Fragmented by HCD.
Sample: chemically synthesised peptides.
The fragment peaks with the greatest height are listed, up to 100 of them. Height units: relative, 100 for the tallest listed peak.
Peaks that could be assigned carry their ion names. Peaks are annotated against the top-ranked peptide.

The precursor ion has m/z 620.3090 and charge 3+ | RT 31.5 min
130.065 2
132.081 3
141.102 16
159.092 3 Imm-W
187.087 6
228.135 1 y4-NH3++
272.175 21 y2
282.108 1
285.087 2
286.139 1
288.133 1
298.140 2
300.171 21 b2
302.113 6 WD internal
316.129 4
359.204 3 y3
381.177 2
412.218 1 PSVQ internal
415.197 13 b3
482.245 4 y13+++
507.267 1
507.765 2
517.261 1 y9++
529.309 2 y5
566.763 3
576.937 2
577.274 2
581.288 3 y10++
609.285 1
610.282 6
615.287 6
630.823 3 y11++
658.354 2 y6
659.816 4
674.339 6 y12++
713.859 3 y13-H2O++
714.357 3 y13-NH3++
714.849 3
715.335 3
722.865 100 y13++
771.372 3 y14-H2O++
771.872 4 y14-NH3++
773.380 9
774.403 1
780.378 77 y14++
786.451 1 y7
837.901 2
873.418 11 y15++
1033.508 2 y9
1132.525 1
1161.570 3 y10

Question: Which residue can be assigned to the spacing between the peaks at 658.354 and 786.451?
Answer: For a gap of 128.097, the match is lysine (K), with residue mass 128.095.

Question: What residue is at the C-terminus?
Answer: That is arginine (R).

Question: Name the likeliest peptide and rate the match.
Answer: {"LWDPSVQSC[Carbamidomethyl]KEGLSPR": "secure"}